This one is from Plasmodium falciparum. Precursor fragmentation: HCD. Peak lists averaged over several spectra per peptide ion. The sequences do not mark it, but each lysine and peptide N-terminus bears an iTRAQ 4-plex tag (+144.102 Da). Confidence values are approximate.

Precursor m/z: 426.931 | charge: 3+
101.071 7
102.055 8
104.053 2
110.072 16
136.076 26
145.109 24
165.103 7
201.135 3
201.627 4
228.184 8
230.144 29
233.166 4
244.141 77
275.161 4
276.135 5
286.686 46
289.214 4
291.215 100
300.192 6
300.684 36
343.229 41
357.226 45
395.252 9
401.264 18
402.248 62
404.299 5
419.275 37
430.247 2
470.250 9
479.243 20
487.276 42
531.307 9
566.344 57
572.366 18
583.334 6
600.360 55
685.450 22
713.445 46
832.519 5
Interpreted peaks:
291.215 y1
419.275 y2
566.344 y3
487.276 b3
244.141 b3^2
600.360 b4
300.684 b4^2
713.445 b5
357.226 b5^2
401.264 y2-H2O
402.248 y2-NH3
201.627 y2-NH3^2
275.161 y3-NH3^2
470.250 b3-NH3
583.334 b4-NH3
572.366 a4
685.450 a5
276.135 internal FQ
101.071 immonium Q
102.055 immonium E
145.109 tag ion
Candidate: RGELLFQK (99%)
Mods: only the fixed ones
Order not fixed by the main ion series: R1-E3